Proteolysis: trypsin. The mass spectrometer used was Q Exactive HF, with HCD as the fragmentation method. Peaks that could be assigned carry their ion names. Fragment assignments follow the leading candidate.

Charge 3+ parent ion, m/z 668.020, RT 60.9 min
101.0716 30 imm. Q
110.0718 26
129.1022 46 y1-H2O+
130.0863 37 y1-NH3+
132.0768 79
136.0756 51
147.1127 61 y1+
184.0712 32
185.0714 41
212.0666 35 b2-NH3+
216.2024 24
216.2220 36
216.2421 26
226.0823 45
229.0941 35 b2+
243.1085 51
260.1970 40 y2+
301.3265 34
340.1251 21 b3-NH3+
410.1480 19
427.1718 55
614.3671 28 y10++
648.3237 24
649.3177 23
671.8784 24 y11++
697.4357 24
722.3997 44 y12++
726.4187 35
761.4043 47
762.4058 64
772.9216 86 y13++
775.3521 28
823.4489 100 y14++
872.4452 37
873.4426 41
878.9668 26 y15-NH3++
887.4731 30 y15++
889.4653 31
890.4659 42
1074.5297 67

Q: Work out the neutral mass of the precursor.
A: From (m/z − 1.00728) × 3 we get 2001.038 Da.

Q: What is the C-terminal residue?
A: Lysine, written K.

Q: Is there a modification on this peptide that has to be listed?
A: No modification to report.

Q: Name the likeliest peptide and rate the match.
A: {"NNQTTTDNLRQTLNQLK": 0.90}

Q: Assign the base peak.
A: The ion observed at m/z 823.4489 is y14++. It represents the last 14 residues (TTTDNLRQTLNQLK), charge 2+.